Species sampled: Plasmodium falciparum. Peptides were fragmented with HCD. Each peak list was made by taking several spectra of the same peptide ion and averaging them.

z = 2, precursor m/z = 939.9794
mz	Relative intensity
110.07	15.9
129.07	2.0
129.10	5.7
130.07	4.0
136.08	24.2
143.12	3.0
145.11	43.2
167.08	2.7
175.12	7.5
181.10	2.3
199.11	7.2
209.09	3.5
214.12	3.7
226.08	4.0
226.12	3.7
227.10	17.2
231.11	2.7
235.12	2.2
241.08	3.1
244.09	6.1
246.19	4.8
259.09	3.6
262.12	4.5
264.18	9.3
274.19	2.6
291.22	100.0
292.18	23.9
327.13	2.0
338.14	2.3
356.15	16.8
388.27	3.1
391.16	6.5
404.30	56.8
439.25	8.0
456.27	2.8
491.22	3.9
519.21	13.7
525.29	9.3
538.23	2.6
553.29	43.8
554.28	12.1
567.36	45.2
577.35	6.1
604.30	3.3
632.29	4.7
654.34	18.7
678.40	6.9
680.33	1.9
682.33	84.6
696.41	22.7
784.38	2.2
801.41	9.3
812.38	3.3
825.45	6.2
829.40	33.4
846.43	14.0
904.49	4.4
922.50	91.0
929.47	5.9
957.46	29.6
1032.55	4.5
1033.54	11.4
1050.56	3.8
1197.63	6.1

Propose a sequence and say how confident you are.
[iTRAQ4plex]-FFNEFQPEEYIK[iTRAQ4plex]
How sure: 0.99

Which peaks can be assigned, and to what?
y1 291.22, y6 922.50, b4 682.33, y2 404.30, y3 567.36, b3 553.29, tag ion 145.11, b5 829.40, b6 957.46, Imm-Y 136.08, b1 292.18, y4 696.41, a4 654.34, int(PE) 227.10, int(PEE) 356.15, int(PEEY) 519.21, y7-NH3 1033.54, a3 525.29, a1 264.18, a5 801.41, b2 439.25, int(PE-CO) 199.11, y4-H2O 678.40, int(FNE) 391.16, y5 825.45, int(NE) 244.09, y8 1197.63, a6 929.47, int(PEEYI) 632.29, int(FN) 262.12, y7-H2O 1032.55, y6-H2O 904.49, int(NE-H2O) 226.08, y7 1050.56, int(QP) 226.12, int(EE) 259.09, int(PE-H2O) 209.09, b5-NH3 812.38, int(EE-H2O) 241.08, int(FNEF) 538.23, y1-NH3 274.19, int(PEE-H2O) 338.14

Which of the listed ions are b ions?
b1, b2, b3, b4, b5 and b6.